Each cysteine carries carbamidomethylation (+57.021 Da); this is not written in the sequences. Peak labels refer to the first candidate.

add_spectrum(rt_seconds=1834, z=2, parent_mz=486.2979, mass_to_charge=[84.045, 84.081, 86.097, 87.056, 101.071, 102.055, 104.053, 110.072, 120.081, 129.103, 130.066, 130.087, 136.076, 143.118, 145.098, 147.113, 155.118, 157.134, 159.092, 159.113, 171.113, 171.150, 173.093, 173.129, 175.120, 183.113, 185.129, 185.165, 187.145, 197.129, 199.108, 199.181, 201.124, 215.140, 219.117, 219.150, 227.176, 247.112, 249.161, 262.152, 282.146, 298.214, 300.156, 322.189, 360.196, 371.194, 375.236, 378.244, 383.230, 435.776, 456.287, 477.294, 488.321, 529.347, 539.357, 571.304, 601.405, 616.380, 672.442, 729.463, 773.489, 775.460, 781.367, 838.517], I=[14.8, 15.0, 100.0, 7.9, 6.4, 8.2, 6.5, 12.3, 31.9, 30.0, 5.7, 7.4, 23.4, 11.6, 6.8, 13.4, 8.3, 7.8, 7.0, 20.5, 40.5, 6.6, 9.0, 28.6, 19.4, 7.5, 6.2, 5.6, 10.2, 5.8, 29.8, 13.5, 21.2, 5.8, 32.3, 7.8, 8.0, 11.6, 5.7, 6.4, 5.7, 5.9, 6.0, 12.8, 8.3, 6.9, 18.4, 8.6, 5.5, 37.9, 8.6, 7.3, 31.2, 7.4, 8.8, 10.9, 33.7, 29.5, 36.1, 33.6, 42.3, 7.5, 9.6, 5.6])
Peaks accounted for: 175.120 (y1+ +R); 262.152 (y2+ +S); 375.236 (y3+ +L); 488.321 (y4+ +I); 601.405 (y5+ +L); 672.442 (y6+ +A); 773.489 (y7+ +T); 435.776 (y8++ +P); 199.108 (b2+ +TP); 300.156 (b3+ +T); 371.194 (b4+ +A); 378.244 (y7-H2O++); 282.146 (b3-H2O+); 171.113 (a2+); 477.294 (parent-H2O++); 145.098 (internal-TA-CO); 157.134 (internal-AL-CO); 173.093 (internal-TA); 173.129 (internal-LS-CO); 183.113 (internal-LS-H2O); 185.129 (internal-AL); 199.181 (internal-LI-CO); 201.124 (internal-LS); 227.176 (internal-LI); 298.214 (internal-ALI); 383.230 (internal-PTAL); 86.097 (immonium L/I)
Match: TPTALILSR
Certainty: near certain
Chemical formula: C43H78N12O13 | Calculated monoisotopic mass: 970.5811 Da | Precursor mass error: +0.1 ppm | Share of listed intensity explained: 54% | Cleavages seen: 8 of 8 | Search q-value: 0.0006 | Order not shown by the fragments: none

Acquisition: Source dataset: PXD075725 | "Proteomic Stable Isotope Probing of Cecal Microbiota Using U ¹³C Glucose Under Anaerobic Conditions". Recorded for this sample: organism: mouse cecal microbiota; treatment: 100% U-13C glucose labelling; medium: deoxygenated M9 medium with 0.3 g/L sodium thioglycolate; setting: anaerobic incubation. For digestion, trypsin was used. Measured on Orbitrap Fusion Lumos (HCD).